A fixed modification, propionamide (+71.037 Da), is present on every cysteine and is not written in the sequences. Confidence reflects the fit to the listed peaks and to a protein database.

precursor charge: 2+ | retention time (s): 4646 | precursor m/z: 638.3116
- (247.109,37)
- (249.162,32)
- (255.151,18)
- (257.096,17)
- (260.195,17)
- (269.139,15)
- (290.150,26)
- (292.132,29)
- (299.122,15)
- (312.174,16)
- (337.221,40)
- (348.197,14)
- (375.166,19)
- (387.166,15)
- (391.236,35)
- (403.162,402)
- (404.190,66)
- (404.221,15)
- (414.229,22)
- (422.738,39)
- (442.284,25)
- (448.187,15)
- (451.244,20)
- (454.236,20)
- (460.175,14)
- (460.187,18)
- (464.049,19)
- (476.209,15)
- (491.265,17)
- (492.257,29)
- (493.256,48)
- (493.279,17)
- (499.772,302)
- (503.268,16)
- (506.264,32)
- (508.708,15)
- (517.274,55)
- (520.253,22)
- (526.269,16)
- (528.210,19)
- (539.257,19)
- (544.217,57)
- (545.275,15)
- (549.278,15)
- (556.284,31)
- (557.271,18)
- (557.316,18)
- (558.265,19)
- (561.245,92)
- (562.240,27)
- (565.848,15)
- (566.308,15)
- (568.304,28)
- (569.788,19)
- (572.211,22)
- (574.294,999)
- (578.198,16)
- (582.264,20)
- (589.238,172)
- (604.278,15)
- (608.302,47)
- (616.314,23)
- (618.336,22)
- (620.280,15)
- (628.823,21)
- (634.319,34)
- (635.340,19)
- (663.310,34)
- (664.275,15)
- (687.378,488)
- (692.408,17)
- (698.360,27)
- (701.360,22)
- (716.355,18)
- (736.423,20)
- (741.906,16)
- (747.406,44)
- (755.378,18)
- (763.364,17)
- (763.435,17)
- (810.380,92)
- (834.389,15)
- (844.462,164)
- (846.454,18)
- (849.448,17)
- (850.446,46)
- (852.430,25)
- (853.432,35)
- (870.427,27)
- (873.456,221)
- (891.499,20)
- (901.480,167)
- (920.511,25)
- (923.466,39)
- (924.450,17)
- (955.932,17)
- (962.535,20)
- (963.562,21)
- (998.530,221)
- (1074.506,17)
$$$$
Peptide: (-18.01)-EYQWIGLNDR
Chance of being right: 0.75
Runners-up: another sequence or form, 0.25
Observed mass: 1274.609 Da
Fragment annotation:
247.109	a2
257.096	b2-H2O
290.150	y2
375.166	a3
387.166	y3-NH3
403.162	b3
404.190	y3
492.257	y8-H2O(2+)
517.274	y4
556.284	y5-H2O
557.271	y5-NH3
561.245	a4
572.211	b4-NH3
574.294	y5
589.238	b4
687.378	y6
873.456	y7

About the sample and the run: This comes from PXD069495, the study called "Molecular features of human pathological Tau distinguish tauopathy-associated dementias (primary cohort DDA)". Sample origin: Homo sapiens. Sample conditions: material: cerebral cortex; clinical group: chronic traumatic encephalopathy; extract: sarkosyl-insoluble fraction. The sample was digested using trypsin. Acquired on timsTOF Pro.